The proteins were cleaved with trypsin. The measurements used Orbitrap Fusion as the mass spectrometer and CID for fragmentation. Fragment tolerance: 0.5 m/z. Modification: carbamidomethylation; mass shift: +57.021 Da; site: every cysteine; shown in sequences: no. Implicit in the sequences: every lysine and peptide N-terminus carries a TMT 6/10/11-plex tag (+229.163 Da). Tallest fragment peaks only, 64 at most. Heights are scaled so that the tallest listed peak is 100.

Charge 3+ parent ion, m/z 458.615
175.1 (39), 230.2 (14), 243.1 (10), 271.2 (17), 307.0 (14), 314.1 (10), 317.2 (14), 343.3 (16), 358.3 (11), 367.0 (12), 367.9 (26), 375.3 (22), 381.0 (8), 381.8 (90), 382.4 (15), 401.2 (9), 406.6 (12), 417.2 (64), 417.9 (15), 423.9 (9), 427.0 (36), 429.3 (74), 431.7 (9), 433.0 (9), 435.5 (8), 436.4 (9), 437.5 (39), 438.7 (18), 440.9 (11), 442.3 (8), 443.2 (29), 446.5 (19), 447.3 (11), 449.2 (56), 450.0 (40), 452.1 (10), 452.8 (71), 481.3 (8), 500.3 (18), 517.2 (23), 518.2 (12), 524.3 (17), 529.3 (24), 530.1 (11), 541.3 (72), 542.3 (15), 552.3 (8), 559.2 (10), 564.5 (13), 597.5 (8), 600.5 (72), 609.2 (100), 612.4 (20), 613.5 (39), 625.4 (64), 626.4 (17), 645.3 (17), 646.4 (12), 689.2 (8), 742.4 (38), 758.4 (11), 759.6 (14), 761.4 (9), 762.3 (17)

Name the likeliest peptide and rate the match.
QAPVHAPIRR
Confidence: almost certain, 98%
Could also be: none

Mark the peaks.
381.8 [b5++], 429.3 [b2+], 600.5 [b9++], 541.3 [y4+], 452.8 [p-H2O+++], 625.4 [b4+], 417.2 [b6++], 175.1 [y1+], 375.3 [y6++], 612.4 [y5+], 524.3 [y4-NH3+], 626.4 [b4+ 13C], 542.3 [y4+ 13C], 358.3 [b1+], 597.5 [a4+]

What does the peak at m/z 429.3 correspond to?
m/z 429.3 = b2+; the first 2 residues (QA), charge 1+.

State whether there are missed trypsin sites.
The sequence shows 1: after R9.